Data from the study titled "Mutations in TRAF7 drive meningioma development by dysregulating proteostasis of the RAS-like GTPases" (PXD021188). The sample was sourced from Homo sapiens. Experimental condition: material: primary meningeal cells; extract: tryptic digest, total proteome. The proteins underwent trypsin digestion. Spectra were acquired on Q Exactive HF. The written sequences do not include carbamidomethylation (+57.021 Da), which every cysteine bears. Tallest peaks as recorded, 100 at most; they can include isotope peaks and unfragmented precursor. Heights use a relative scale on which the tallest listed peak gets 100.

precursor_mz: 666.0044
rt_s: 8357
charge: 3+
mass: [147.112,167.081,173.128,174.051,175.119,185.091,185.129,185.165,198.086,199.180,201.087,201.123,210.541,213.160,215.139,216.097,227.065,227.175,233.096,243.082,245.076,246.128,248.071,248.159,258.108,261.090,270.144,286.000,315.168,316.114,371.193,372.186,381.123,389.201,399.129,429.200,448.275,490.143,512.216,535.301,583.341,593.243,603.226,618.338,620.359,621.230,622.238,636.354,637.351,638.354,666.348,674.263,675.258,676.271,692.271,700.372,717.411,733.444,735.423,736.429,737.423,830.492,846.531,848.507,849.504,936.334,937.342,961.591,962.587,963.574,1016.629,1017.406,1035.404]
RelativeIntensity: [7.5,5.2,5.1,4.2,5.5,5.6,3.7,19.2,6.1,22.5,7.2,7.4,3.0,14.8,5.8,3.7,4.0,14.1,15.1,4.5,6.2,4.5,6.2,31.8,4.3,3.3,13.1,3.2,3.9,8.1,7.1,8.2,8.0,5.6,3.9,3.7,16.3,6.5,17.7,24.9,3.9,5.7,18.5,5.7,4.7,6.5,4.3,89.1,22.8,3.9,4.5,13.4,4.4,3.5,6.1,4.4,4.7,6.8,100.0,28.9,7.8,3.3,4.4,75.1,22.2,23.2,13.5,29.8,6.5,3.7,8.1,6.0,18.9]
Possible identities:
1) EMSCIAEDVIIVTSSLTK: confident, 99%
Mods: only the fixed ones | Explained intensity: 79% | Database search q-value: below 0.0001 | Stretches of unproven order: E1-M2, S3-I5, E7-D8, S15-L16
Ion assignments: [(735.423, "y7"), (636.354, "y6"), (848.507, "y8"), (248.159, "y2"), (961.591, "y9"), (736.429, "y7 isotope"), (535.301, "y5"), (936.334, "b8"), (199.180, "internal II-CO"), (849.504, "y8 isotope"), (185.165, "internal VI-CO"), (1035.404, "b9"), (603.226, "b5-H2O"), (448.275, "y4"), (233.096, "a2"), (213.160, "internal VI"), (227.175, "internal II"), (937.342, "b8 isotope"), (674.263, "b6-H2O"), (316.114, "internal AED"), (147.112, "y1"), (201.123, "internal VT"), (201.087, "internal AE"), (621.230, "b5"), (962.587, "y9 isotope"), (490.143, "b4-H2O"), (245.076, "internal ED"), (248.071, "internal SC"), (692.271, "b6"), (1017.406, "b9-H2O"), (215.139, "internal LT"), (593.243, "a5"), (618.338, "y6-H2O"), (389.201, "internal TSSL"), (173.128, "internal VT-CO"), (717.411, "y7-H2O"), (243.082, "b2-H2O"), (622.238, "b5 isotope"), (227.065, "internal ED-H2O"), (185.129, "internal IA"), (830.492, "y8-H2O"), (261.090, "b2")]